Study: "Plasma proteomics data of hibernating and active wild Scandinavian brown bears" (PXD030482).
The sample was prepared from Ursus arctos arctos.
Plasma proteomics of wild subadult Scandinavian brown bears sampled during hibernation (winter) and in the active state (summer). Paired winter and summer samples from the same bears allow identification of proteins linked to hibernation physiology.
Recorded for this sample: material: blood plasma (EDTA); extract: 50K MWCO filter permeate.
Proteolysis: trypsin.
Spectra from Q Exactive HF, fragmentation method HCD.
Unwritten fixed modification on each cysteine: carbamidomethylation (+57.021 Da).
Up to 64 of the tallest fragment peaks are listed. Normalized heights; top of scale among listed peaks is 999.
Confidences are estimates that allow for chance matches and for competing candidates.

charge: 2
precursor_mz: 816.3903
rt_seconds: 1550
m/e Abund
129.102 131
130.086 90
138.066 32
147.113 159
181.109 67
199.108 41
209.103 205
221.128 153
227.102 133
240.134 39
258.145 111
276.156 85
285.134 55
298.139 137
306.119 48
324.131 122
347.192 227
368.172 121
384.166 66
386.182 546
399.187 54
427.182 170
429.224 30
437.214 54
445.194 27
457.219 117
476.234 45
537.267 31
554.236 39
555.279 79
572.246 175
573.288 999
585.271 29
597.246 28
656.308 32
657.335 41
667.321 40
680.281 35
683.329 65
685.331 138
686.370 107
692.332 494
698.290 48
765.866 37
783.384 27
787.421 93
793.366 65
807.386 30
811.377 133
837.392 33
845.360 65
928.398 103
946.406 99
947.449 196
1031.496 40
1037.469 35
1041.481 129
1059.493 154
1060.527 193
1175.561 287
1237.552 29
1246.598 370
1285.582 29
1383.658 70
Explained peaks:
129.102 → y1-H2O
130.086 → y1-NH3
147.113 → y1
181.109 → int HA-CO
199.108 → int PE-CO
209.103 → int HA
221.128 → a2
227.102 → int PE
258.145 → y2-H2O
276.156 → y2
285.134 → int FH
298.139 → int PEA
324.131 → int HAD
347.192 → y3
368.172 → b3-H2O
386.182 → b3
427.182 → int PEAE
429.224 → a4
437.214 → int HADL
457.219 → b4
476.234 → y4
554.236 → b5-H2O
555.279 → y5-H2O
572.246 → b5
573.288 → y5
657.335 → a6
667.321 → b6-H2O
683.329 → y12-H2O 2+
685.331 → b6
686.370 → y6
692.332 → y12 2+
765.866 → y13 2+
787.421 → y7
807.386 → precursor-H2O 2+
845.360 → b7
928.398 → b8-H2O
946.406 → b8
947.449 → y8
1031.496 → a9
1041.481 → b9-H2O
1059.493 → b9
1060.527 → y9
1175.561 → y10
1246.598 → y11
1285.582 → b11
1383.658 → y12
First choice: TFHADLCTLPEAEK
Match probability: 0.99
Other candidates: none in contention
Modified residues: only the fixed ones | Formula: C71H110N18O24S | Precursor error: -0.0 ppm | Cleavages seen: 13 of 13 | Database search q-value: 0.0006 | Measured neutral mass: 1630.766 Da | Residues the ladder does not order: none